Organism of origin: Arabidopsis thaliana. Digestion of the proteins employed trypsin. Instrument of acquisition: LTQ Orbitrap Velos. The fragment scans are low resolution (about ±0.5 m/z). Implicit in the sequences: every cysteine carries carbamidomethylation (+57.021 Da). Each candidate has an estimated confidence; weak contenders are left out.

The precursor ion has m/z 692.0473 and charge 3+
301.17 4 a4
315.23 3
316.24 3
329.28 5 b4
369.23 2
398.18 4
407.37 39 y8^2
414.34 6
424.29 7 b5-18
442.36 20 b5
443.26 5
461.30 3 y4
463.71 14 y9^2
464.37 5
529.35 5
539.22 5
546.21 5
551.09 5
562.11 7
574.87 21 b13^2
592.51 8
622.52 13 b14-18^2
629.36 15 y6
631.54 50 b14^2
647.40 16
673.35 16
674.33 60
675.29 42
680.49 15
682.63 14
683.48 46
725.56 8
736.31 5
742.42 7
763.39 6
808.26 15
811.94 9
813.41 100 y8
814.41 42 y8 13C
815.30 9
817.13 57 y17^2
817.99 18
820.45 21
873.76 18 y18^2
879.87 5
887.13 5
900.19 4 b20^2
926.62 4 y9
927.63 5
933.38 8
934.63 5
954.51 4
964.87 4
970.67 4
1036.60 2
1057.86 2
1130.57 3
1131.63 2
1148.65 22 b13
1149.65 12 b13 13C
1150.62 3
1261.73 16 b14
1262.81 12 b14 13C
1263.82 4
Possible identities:
1) GTGILPSPTGPGILPSPAQGTR (possible)
2) GTGLLPSPTGPGILPSPAQGTR (possible)
Mass alone cannot separate the I and L versions.